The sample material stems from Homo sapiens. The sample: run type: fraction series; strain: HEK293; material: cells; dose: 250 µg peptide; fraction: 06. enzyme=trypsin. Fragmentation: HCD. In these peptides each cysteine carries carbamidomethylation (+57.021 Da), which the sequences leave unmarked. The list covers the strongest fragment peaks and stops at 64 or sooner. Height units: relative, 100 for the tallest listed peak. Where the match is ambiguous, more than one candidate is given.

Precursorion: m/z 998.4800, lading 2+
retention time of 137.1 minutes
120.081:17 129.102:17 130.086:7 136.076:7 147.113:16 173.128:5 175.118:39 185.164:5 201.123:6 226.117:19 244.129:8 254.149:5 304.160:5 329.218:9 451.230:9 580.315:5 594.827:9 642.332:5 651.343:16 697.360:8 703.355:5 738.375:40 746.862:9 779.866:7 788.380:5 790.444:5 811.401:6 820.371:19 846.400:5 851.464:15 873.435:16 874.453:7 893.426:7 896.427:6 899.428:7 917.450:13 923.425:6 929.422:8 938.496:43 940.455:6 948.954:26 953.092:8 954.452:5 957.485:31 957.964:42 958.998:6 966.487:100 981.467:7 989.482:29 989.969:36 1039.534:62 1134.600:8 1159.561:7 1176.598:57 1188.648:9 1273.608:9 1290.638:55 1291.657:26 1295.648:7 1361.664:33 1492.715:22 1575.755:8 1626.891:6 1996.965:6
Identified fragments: 966.487 (p-CH4SO(2+)), 1039.534 (y9), 1176.598 (y10), 1290.638 (y11), 938.496 (y8), 738.375 (y6), 175.118 (y1), 989.969 (p-NH3(2+)), 1361.664 (y12), 989.482 (p-H2O(2+)), 948.954 (y17(2+)), 1492.715 (y13), 226.117 (b3-H2O), 820.371 (b8), 120.081 (F immonium), 651.343 (y5), 851.464 (y7), 1273.608 (y11-NH3), 451.230 (y3), 746.862 (y13(2+)), 1575.755 (y14-CH4SO), 244.129 (b3), 893.426 (b9-CH4SO), 1159.561 (y10-NH3), 201.123 (SI internal), 896.427 (y16-H2O(2+)), 173.128 (SI-CO internal), 304.160 (y2)
Rank 1: VSGLM[Oxidation]MANHTSISSLFER
Chance of being right: 99%
PTMs: oxidation on M5
Formula: C84H138N24O28S2
Calculated mass: 1994.9554 Da
Precursor error: -5.0 ppm
Cleavages seen: 14 of 17
Protein: Tubulin gamma-1 chain (TUBG1, P23258)
Precursor neutral mass: 1994.945 Da